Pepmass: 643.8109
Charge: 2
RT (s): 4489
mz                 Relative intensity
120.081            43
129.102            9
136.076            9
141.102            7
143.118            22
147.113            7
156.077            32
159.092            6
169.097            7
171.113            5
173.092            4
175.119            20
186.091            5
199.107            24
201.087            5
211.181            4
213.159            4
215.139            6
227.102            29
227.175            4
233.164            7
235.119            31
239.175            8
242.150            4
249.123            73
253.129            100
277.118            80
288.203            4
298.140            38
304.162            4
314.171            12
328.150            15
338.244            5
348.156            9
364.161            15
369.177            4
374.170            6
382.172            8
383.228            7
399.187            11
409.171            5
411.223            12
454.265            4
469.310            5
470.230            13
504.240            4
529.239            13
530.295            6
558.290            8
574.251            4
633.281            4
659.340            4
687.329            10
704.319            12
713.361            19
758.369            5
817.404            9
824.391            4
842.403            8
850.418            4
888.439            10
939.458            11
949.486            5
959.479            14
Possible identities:
  FEAPEALFQ[+0.9840]PH - strong, 90%
Modifications: deamidation on Q9
Elemental formula: C61H83N13O18
Theoretical neutral mass: 1285.5979 Da
Precursor mass error: +7.3 ppm
Share of listed intensity explained: 72%
From protein: Actin-related protein 2 (ACTR2, P61160)
Position in protein: 259-269
Taxon: Homo sapiens
Neutral mass: 1285.607 Da
Order not fixed by the main ion series: F1-E2, A6-L7
Fragment ions:
ion	m/z
y2	253.129
b2	277.118
a2	249.123
imm(F)	120.081
int EAP	298.140
y1	156.077
y2-H2O	235.119
int PE	227.102
int PE-CO	199.107
y6	713.361
y3-H2O	364.161
y4	529.239
y8 2+	470.230
int PEAL	411.223
int EAL	314.171
y8	939.458
int PEALFQ[+0.9840]	687.329
b3	348.156
y3	382.172
y7	842.403
int PEALF	558.290
int AP-CO	141.102
int AP	169.097
int FQ[+0.9840]P	374.170
int EA	201.087
b7	758.369
int EA-CO	173.092
int APEA	369.177
b5	574.251
y7-H2O	824.391

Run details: The sample was taken from Homo sapiens. The sample: clinical group: histologically normal; time: fetal; material: placenta; extract: basic reversed-phase peptide fractionation; method: basic reversed-phase fractionation, LTQ Orbitrap Elite; fraction: 02. Peptide fragmentation: HCD.